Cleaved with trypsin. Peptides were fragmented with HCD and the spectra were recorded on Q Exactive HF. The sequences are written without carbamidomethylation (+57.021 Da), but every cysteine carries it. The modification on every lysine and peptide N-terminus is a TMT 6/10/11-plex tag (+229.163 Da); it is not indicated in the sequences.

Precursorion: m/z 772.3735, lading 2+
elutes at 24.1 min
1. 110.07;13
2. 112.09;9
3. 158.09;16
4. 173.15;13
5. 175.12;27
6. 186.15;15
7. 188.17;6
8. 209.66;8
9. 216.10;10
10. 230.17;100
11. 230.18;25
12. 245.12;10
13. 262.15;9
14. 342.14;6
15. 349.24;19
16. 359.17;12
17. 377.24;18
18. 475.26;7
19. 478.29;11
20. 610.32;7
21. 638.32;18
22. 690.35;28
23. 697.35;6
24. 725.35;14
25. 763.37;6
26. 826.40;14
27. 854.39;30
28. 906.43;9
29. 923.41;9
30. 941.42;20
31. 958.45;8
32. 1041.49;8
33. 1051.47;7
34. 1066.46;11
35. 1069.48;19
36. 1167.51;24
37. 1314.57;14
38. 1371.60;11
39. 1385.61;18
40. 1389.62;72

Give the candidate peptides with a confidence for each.
FTCSESQVNSR (confidence 0.99)

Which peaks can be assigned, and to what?
y1	175.12
y2	262.15
y4	475.26
y6	690.35
y8	906.43
y9	1066.46
y10	1167.51
b1	377.24
b2	478.29
b3	638.32
b4	725.35
b5	854.39
b6	941.42
b7	1069.48
y1-NH3	158.09
y2-NH3	245.12
y3-NH3	359.17
b6-H2O	923.41
b7-H2O	1051.47
a1	349.24
a3	610.32
a4	697.35
a5	826.40
a7	1041.49
parent-H2O++	763.37
internal SQ	216.10
R-NH3 immonium	112.09
tag ion	230.17

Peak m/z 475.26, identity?
Peak at m/z 475.26, assigned y4: the last 4 residues (VNSR), charge 1+.

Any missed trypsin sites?
Missed sites: 0.

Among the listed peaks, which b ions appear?
b1, b2, b3, b4, b5, b6 and b7.